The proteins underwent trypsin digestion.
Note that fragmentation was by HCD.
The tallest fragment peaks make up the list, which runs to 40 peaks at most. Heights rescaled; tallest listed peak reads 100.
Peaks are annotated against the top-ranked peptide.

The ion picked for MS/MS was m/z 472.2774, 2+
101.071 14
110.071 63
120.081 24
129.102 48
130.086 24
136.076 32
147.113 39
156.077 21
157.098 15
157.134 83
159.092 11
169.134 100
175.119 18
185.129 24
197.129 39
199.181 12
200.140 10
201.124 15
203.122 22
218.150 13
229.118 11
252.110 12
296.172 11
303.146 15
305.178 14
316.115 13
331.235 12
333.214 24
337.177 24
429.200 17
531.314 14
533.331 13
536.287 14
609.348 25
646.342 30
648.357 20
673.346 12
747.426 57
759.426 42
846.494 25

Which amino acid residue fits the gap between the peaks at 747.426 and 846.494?
Difference 99.068, in line with valine (V) (residue mass 99.068).

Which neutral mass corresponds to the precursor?
Mass (neutral) 942.540 Da, computed as (m/z − 1.00728) × 2.

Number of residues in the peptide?
9 amino acid residues.

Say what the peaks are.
{"147.113": "y1 +K", "333.214": "y3 +SV", "533.331": "y5 +SI", "648.357": "y6 +D", "747.426": "y7 +V", "846.494": "y8 +V", "197.129": "b2 +PV", "129.102": "y1-H2O", "130.086": "y1-NH3", "169.134": "a2"}

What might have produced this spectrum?
PVVDSISVK
P(correct): 0.99
Also possible: none in contention

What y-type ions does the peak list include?
y1, y3, y5, y6, y7 and y8.

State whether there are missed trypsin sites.
Missed sites: 0.

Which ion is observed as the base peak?
m/z 169.134: a2, the first 2 residues (PV), charge 1+, minus CO.

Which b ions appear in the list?
b2.